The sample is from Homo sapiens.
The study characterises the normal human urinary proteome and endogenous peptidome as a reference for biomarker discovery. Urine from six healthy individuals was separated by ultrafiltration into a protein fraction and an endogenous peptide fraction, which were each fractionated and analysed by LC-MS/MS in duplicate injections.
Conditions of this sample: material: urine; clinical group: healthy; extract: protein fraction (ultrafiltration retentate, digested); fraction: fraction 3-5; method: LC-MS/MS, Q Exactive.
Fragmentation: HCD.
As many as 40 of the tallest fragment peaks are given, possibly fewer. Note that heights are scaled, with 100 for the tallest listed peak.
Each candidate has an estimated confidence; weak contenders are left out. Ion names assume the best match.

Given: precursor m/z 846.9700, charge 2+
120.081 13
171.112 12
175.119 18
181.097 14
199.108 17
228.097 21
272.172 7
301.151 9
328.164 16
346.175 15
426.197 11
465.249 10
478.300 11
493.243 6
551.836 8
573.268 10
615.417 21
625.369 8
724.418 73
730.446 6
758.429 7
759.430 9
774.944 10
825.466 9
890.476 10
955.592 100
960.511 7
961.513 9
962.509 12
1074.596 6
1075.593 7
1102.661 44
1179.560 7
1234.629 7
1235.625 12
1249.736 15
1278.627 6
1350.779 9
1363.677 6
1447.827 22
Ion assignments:
175.119 → y1
615.417 → y5
730.446 → y6
955.592 → y8
478.300 → y8^2+
1102.661 → y9
551.836 → y9^2+
1249.736 → y10
625.369 → y10^2+
1350.779 → y11
1447.827 → y12
724.418 → y12^2+
774.944 → y13^2+
228.097 → b2-18
426.197 → b4-18
573.268 → b5-18
171.112 → int(TP-28)
181.097 → int(TP-18)
199.108 → int(TP)
328.164 → int(PTF-18)
346.175 → int(PTF)
493.243 → int(PTFF)
120.081 → immonium F
Possible peptides:
- [Carbamyl]-TTPTFFPKDILTLR (0.99)
Modified residues: carbamylation on the N-terminus
Molecular formula: C79H125N19O22
Theoretical neutral mass: 1691.9247 Da
Matched intensity: 77%
From protein: Lysosomal alpha-glucosidase (GAA, P10253)
Residues: 155-168
Precursor neutral mass: 1691.925 Da